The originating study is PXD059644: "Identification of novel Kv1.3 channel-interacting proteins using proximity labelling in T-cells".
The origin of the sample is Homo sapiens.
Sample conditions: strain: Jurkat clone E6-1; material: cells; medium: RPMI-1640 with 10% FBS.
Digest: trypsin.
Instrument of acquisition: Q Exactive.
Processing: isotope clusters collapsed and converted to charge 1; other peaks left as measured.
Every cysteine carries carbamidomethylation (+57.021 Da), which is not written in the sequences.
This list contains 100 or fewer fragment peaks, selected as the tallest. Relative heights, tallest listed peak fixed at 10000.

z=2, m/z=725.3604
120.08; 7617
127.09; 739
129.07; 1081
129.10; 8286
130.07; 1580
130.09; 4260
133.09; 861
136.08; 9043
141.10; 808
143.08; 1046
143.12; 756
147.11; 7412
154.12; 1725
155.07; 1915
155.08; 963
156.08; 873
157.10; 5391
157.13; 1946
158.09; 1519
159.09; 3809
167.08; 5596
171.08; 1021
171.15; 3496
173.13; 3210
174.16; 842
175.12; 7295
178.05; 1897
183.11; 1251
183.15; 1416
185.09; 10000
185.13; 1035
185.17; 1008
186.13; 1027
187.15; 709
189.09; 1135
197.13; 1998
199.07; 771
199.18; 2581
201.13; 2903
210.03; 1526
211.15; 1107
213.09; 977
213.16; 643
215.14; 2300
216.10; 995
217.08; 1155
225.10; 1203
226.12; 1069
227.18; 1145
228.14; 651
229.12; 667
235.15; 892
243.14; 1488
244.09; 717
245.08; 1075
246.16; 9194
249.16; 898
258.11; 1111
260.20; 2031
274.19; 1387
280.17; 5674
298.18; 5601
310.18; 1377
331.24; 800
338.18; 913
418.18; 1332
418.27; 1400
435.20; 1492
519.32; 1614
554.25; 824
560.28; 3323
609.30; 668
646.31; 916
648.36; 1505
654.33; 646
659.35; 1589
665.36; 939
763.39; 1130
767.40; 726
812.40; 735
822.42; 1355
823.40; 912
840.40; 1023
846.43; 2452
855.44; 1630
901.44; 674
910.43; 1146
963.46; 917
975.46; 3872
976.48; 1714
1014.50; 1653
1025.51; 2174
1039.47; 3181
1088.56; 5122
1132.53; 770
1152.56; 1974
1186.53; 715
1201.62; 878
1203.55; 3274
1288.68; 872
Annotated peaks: y1 +K (147.11), y2 +L (260.20), y3 +A (331.24), y4 +S (418.27), y5 +T (519.32), y6 +E (648.36), y7 +D (763.39), y8 +M(+15.99) (910.43), y9 +E (1039.47), y10 +L (1152.56), b2 +PS (185.09), b3 +I (298.18), y1-H2O (129.10), y1-NH3 (130.09), y8-CH4SO (846.43), y10-CH4SO (1088.56), y12-CH4SO (1288.68), b2-H2O (167.08), b3-H2O (280.17), a2 (157.10)
Ranking:
1. PSILEM(+15.99)DETSALK	firm
Formula: C61H104N14O24S | Intensity explained: 35% | Backbone bonds with an ion: 11 of 12 | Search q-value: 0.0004 | Species: Homo sapiens | Order not fixed by the main ion series: P1-S2